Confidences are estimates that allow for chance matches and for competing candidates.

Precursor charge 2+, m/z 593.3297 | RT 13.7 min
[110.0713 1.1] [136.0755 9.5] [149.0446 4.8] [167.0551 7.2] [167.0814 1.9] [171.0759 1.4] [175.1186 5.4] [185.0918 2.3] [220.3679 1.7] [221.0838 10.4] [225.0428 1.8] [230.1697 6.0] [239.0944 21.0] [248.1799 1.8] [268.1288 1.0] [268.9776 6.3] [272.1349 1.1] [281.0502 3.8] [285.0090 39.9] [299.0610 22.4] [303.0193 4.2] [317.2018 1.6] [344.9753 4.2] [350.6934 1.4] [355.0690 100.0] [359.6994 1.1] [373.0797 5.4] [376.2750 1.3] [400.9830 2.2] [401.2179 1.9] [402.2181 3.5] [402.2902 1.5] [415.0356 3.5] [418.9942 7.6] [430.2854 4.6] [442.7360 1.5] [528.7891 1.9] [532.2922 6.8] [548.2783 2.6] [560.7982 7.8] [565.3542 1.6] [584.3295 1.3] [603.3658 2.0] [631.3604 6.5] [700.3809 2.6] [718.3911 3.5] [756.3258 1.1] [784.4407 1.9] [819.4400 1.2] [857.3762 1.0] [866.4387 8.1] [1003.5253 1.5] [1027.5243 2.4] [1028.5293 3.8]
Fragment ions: 376.2750 y1 +K[+229.1629] | 784.4407 y5 | 402.2181 b2 +[+229.1629]-GD | 584.3295 precursor-18^2 | 136.0755 Y immonium | 230.1697 tag ion
Proposed sequence: [+229.1629]-GDTSYGK[+229.1629]
Assignment confidence: very likely
Modified residues: a TMT 6/10/11-plex tag on the N-terminus and a TMT 6/10/11-plex tag on K7
Molecular formula: C46[13C]8H86N10[15N]2O17
Share of listed intensity explained: 7%
Bonds covered: 2 of 6
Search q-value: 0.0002
From protein: DNA-directed RNA polymerase subunit alpha (rpoA, A0A6P1ZEJ3)
Location: 30-36
Organism: Oceanidesulfovibrio marinus
Neutral mass: 1184.645 Da
Residues the ladder does not order: G1-D2, T3-G6

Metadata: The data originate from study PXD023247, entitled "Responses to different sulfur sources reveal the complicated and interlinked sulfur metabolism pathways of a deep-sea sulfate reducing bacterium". The sample was obtained from Oceanidesulfovibrio marinus. The sample: run type: fraction series; strain: CS1; material: cells. Digestion enzyme: trypsin. Spectra were acquired by HCD fragmentation; the instrument was Q Exactive Plus.